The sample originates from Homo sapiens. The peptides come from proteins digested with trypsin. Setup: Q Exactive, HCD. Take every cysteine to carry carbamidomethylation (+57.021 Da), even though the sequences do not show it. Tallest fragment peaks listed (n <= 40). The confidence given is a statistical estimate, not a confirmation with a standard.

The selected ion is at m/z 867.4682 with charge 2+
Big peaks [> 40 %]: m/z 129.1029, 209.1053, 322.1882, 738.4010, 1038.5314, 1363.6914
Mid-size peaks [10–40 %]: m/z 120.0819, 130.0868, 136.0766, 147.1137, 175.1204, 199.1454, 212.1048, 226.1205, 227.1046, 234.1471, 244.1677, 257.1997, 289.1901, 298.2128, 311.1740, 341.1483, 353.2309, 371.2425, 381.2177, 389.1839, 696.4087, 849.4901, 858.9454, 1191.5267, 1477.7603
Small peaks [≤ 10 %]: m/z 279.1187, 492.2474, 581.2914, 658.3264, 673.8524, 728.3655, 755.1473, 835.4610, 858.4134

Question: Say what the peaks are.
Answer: 147.1137 is y1 +K | 234.1471 is y2 +S | 381.2177 is y3 +F | 581.2914 is y5 +AE | 728.3655 is y6 +F | 1038.5314 is y9 +PVN | 1363.6914 is y12 +PEV | 1477.7603 is y13 +N | 257.1997 is b2 +KK | 371.2425 is b3 +N | 696.4087 is b6 +PEV | 129.1029 is y1-18 | 130.0868 is y1-17 | 492.2474 is y4-18 | 673.8524 is y12-17^2+ | 353.2309 is b3-18 | 858.9454 is prec-17^2+ | 212.1048 is internal NP | 227.1046 is internal PE | 311.1740 is internal PVN | 341.1483 is internal NPE | 658.3264 is internal PVNFAE | 120.0819 is imm F

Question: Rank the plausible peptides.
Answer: KKNPEVPVNFAEFSK, probability 0.99